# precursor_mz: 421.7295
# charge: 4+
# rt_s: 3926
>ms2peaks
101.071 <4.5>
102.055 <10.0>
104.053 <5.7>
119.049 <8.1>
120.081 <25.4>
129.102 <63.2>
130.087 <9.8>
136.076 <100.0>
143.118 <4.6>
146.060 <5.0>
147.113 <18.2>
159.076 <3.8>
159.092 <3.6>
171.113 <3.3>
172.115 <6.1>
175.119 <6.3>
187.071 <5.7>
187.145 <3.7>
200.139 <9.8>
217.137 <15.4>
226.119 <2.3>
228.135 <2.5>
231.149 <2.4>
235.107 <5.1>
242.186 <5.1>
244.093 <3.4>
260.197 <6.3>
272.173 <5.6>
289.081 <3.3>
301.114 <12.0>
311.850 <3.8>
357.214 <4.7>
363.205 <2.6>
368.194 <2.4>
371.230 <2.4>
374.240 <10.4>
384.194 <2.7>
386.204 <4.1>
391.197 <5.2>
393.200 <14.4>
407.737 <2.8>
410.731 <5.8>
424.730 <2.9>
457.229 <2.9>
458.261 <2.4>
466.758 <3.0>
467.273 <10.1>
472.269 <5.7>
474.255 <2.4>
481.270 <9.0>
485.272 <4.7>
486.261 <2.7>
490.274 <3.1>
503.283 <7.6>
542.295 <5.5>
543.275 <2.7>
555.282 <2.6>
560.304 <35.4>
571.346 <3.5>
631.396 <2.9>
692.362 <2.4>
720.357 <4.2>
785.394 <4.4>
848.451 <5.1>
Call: IKETVKDFYGENIK 0.99
Molecular formula: C77H122N18O24
Theoretical neutral mass: 1682.8879 Da
Mass error: +0.6 ppm
Explained intensity: 68%
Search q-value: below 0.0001
Observed mass: 1682.889 Da
Ion assignments: y1 147.11, y2 260.20, y3 374.24, y4 503.28, y5 560.30, b2 242.19, b3 371.23, b5 571.35, b7^2 407.74, b8^2 481.27, y1-H2O 129.10, y1-NH3 130.09, y3-NH3 357.21, y4-H2O 485.27, y4-NH3 486.26, y5-H2O 542.30, y5-NH3 543.28, internal GE-CO 159.08, internal GE 187.07, internal NI-CO 200.14, internal NI 228.14, internal EN 244.09, internal GEN 301.11, internal KDF 391.20, internal KETV 458.26, imm(E) 102.06, imm(F) 120.08, imm(Y) 136.08

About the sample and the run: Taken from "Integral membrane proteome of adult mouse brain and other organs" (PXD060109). Organism: Mus musculus. Recorded for this sample: genotype: wild type; material: heart; extract: integral membrane fraction (carbonate-extracted); time: adult. The enzyme used for digestion was trypsin.